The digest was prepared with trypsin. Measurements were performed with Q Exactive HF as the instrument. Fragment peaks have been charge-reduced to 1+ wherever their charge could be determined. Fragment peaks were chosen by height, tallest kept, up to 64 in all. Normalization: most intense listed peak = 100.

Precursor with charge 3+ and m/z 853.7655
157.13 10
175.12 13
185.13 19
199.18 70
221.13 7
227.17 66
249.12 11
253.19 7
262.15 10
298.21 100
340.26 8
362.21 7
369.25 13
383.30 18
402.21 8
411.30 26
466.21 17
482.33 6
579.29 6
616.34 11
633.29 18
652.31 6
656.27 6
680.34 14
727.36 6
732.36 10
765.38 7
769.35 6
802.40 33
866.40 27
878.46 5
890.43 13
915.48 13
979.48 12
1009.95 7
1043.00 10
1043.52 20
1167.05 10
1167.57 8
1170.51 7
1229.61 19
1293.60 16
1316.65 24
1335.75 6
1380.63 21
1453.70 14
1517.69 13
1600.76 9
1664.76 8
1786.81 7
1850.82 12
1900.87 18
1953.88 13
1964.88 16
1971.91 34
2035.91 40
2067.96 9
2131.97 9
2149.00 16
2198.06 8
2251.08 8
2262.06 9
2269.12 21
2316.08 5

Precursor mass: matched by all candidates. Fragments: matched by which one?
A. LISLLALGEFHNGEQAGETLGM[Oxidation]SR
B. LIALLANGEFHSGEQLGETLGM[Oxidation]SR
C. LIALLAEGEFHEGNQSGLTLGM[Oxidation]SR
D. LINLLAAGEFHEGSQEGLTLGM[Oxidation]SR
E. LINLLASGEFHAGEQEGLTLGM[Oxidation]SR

(B)
Matching the b and y ions to the spectrum gives 8 for A, 20 for B, 13 for C, 12 for D and 9 for E.

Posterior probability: 0.99
Annotated peaks:
157.13: IA-CO internal
175.12: y_1
185.13: IA internal
199.18: a_2
227.17: b_2
262.15: y_2
298.21: b_3
369.25: ALLA internal
383.30: a_4
402.21: y_4-CH4SO
411.30: b_4
466.21: y_4
579.29: y_5
616.34: y_6-CH4SO
680.34: y_6
802.40: y_8-CH4SO
866.40: y_8
915.48: y_9-CH4SO
979.48: y_9
1009.95: y_19-NH3^2+
1167.05: y_22^2+
1229.61: y_12-CH4SO
1293.60: y_12
1316.65: y_13-CH4SO
1380.63: y_13
1453.70: y_14-CH4SO
1517.69: y_14
1600.76: y_15-CH4SO
1664.76: y_15
1850.82: y_17
1900.87: y_18-CH4SO
1964.88: y_18
1971.91: y_19-CH4SO
2035.91: y_19
2131.97: y_20-NH3
2149.00: y_20
2262.06: y_21
2269.12: y_22-CH4SO
2316.08: y_22-NH3